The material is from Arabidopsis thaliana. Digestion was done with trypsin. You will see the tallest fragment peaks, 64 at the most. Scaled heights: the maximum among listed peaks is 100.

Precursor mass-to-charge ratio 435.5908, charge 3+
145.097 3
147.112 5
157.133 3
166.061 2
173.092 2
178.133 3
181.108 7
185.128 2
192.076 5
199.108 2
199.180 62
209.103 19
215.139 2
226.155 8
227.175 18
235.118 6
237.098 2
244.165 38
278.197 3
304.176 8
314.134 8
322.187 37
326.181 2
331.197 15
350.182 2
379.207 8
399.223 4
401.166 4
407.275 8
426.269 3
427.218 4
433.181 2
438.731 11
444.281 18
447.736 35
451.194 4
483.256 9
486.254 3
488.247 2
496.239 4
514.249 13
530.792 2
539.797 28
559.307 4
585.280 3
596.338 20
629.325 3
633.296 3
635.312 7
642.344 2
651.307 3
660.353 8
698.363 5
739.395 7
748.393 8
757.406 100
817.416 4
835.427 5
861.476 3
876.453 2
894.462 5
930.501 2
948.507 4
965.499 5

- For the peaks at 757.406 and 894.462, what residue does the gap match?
  Gap of 137.056 observed, consistent with residue mass 137.059 for histidine (H).

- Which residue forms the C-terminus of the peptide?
  K, that is, lysine.

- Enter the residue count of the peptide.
  Number of residues: 12.

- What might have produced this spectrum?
  LLLAHPTDISPK - confident

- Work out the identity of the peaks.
  147.112: y1
157.133: int. LA-CO
181.108: int. AH-CO
185.128: int. LA
199.108: int. PT
199.180: a2
209.103: int. AH
226.155: y2-H2O
227.175: b2
235.118: int. HP
244.165: y2
314.134: int. PTD
322.187: int. LAH
331.197: y3
379.207: y7++
426.269: y4-H2O
427.218: int. PTDI
438.731: y8-H2O++
444.281: y4
447.736: y8++
451.194: int. HPTD
483.256: y9++
514.249: int. PTDIS
530.792: y10-H2O++
539.797: y10++
559.307: y5
596.338: y11++
642.344: y6-H2O
660.353: y6
739.395: y7-H2O
757.406: y7
861.476: b8
876.453: y8-H2O
894.462: y8
965.499: y9

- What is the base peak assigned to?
  Identity of m/z 757.406: y7 - the last 7 residues (PTDISPK), charge 1+.